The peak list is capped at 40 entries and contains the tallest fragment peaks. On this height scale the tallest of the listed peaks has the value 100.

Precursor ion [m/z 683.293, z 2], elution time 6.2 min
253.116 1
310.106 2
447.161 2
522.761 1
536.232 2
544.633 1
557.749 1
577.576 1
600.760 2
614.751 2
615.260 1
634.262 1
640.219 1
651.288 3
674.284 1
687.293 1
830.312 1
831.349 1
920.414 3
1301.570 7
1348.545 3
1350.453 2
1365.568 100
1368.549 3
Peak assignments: y3 +GSM[Oxidation] = 310.106, y4 +H = 447.161, y11++ = 557.749, y12++ +N = 614.751, b4 = 536.232, b12++ = 600.760, b8-NH3 = 831.349, p-CH4SO++ = 651.288, p-H2O++ = 674.284, p = 1365.568
Top hit: HNFHGSPAAHGSM[Oxidation]
Probability: 75%
Competing matches: none found
Neutral mass: 1364.571 Da

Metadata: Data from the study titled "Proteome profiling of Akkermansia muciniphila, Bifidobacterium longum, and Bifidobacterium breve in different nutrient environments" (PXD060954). Material from Akkermansia muciniphila ATCC BAA-835 was analysed. Recorded for this sample: strain: ATCC BAA-835; treatment: monoculture; medium: BHI base medium; material: cell pellet; time: 24 h. Cleavage enzyme: trypsin. The spectra were recorded on timsTOF Pro.